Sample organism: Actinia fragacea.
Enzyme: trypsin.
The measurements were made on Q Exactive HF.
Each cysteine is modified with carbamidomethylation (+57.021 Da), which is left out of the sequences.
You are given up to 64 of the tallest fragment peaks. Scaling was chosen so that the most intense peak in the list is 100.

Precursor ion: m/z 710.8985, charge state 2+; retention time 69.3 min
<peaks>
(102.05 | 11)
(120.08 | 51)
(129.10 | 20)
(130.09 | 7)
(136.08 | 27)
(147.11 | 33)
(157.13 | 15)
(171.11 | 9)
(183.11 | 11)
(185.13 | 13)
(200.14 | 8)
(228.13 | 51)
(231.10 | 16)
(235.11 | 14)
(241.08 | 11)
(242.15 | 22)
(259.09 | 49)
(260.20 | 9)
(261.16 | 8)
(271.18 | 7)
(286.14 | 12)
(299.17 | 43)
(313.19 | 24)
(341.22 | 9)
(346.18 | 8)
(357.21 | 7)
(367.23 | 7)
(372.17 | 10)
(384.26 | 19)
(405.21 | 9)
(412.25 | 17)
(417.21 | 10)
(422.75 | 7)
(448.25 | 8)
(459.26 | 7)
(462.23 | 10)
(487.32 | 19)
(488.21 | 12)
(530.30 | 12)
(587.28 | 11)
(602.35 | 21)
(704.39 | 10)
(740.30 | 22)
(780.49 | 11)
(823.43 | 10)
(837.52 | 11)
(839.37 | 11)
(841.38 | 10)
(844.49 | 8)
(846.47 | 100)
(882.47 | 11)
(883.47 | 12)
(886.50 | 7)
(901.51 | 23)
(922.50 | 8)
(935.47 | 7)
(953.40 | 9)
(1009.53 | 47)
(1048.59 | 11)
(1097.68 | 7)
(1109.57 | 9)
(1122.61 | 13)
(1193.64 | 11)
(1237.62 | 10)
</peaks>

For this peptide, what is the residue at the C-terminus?
That is lysine (K).

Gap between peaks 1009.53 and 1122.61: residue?
Taking the difference yields 113.08, in agreement with leucine or isoleucine (L/I), residue mass 113.08.

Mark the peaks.
147.11: y1 +K
260.20: y2 +L
487.32: y5 +GAV
602.35: y6 +N(deam)
846.47: y8 +PF
1009.53: y9 +Y
1122.61: y10 +L
228.13: b3 +GAV
299.17: b4 +A
412.25: b5 +L
129.10: y1-H2O
130.09: y1-NH3
200.14: a3
271.18: a4
384.26: a5
157.13: internal AL-CO
171.11: internal AV
185.13: internal AL
242.15: internal AVA
341.22: internal GAVL
488.21: internal PFN(deam)GA
587.28: internal PFN(deam)GAV
120.08: F immonium
136.08: Y immonium

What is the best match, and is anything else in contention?
GAVALYPFN(deam)GAVLK
Match probability: 99%
Not ruled out: none

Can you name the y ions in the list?
y1, y2, y5, y6, y8, y9 and y10.